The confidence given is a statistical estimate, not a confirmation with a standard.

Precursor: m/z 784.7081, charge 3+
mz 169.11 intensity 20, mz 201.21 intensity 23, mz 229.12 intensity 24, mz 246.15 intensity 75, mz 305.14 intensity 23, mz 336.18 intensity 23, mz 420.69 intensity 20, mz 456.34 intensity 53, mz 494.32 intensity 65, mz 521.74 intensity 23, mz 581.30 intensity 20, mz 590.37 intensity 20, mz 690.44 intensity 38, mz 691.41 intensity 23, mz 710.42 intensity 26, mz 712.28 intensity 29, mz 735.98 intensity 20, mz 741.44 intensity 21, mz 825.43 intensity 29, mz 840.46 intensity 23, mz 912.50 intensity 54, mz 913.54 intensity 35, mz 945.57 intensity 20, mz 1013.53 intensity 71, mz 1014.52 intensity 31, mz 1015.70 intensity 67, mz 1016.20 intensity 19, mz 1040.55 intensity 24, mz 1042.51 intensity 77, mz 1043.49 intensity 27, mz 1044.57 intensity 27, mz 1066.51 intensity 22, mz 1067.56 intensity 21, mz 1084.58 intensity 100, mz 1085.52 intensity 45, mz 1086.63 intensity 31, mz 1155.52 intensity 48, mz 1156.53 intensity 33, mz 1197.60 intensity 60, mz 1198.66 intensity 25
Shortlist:
* EHSMNLQSDILATSDYLESAK (high)
Chemical formula: C99H158N26O38S
Calculated monoisotopic mass: 2351.0951 Da
Precursor error: +3.1 ppm
Matched intensity: 65%
Backbone bonds with an ion: 10 of 20
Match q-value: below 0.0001
Measured neutral mass: 2351.102 Da
Stretches of unproven order: E1-L6, S8-D9, Y16-E18, S19-K21
Assignments:
mz,ion
1084.58,y10
1042.51,b9
1013.53,y9
1015.70,b18-H2O++
1197.60,y11
912.50,y8
1155.52,b10
1085.52,y10 iso1
913.54,y8 iso1
1156.53,b10 iso1
1014.52,y9 iso1
712.28,b6
825.43,y7
710.42,y6
1198.66,y11 iso1
336.18,b3-H2O
201.21,y2-NH3
840.46,b7
521.74,b9++
305.14,y3
1066.51,y10-H2O
590.37,y11-H2O++
581.30,b5-H2O
420.69,b7++

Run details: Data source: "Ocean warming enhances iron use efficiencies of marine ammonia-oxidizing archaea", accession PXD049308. Organism of origin: Nitrosopumilus maritimus SCM1. Recorded for this sample: strain: SCM1; material: whole cells; medium: trace metal clean medium with 1 mM ammonia. Digested with trypsin. The peptides were measured on Orbitrap Fusion. The fragment scans are low resolution (about ±0.5 m/z).